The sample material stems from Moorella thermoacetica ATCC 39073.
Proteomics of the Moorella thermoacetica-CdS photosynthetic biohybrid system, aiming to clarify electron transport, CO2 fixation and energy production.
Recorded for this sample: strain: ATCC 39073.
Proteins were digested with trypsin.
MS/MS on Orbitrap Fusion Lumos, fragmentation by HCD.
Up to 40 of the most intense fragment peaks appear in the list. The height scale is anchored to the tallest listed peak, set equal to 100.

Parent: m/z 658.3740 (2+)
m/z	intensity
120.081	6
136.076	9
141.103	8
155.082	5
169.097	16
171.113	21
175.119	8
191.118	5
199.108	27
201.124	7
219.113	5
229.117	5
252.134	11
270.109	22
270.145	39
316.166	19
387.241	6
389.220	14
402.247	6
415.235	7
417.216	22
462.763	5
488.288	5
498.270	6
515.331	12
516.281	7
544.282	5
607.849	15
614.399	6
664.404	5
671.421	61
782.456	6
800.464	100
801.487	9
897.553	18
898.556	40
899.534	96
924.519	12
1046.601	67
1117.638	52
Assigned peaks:
y1: 175.119
y3: 402.247
y4: 515.331
y5: 614.399
y6: 671.421
y7: 800.464
y8: 899.534
y9: 1046.601
y10: 1117.638
y11++: 607.849
b2: 199.108
b3: 270.145
b4: 417.216
b5: 516.281
y7-H2O: 782.456
b3-H2O: 252.134
b5-H2O: 498.270
a2: 171.113
a4: 389.220
a5: 488.288
int(PA-CO): 141.103
int(PA): 169.097
int(AF-CO): 191.118
int(VE-CO): 201.124
int(AF): 219.113
int(VE): 229.117
int(PAF): 316.166
int(PAFV): 415.235
int(PAFVE): 544.282
immonium F: 120.081
Peptide candidates:
- TPAFVEGVINLR | almost certain
Mods: none
Formula: C60H98N16O17
Mass error: +2.9 ppm
Share of listed intensity explained: 84%
Backbone bonds with an ion: 10 of 11
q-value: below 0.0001
Neutral mass: 1314.733 Da
Order not shown by the fragments: N10-L11